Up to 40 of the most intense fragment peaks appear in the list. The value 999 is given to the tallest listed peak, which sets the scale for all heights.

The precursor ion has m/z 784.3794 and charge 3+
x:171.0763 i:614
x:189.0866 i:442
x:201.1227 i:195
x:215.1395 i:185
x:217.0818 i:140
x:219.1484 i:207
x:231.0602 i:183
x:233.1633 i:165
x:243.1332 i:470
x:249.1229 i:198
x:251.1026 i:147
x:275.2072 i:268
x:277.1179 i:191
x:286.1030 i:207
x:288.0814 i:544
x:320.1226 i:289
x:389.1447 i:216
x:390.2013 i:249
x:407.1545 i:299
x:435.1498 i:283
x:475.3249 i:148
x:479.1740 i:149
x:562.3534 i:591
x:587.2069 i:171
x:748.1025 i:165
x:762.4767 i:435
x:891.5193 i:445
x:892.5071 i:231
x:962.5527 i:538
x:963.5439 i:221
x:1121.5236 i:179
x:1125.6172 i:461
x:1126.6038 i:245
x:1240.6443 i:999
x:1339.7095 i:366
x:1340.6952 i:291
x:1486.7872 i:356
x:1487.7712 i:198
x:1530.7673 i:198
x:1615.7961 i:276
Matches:
- STDDGFIEFVDYAESISSIKK [almost certain, 99%]
Modifications: none
Molecular formula: C105H159N23O38
Precursor error: -2.2 ppm
Explained intensity: 75%
Bond coverage: 12 of 20
Organism: Plasmodium falciparum
Precursor neutral mass: 2350.116 Da
Cleavage: one end was not made by the enzyme
Stretches of unproven order: S1-T2, D3-I7, S15-I16, S18-I19
What each peak is: y2 (275.2072), y4 (475.3249), y5 (562.3534), y7 (762.4767), y8 (891.5193), y9 (962.5527), y10 (1125.6172), y11 (1240.6443), y12 (1339.7095), y13 (1486.7872), y14 (1615.7961), b2 (189.0866), b2-H2O (171.0763), b3-H2O (286.1030), int(SI) (201.1227), int(IE-CO) (215.1395), int(TD) (217.0818), int(DD) (231.0602), int(IE) (243.1332), int(EF-CO) (249.1229), int(EF) (277.1179), int(DDG) (288.0814), int(DGF) (320.1226), int(FIE) (390.2013), int(DDGF) (435.1498)

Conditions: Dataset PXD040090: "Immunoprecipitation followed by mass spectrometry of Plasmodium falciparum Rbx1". The specimen is from Plasmodium falciparum 3D7. Sample conditions: treatment: Myc-Trap immunoprecipitation; extract: anti-Myc immunoprecipitate eluate. The proteins had been digested by trypsin. Acquisition details: instrument Q Exactive HF, fragmentation HCD.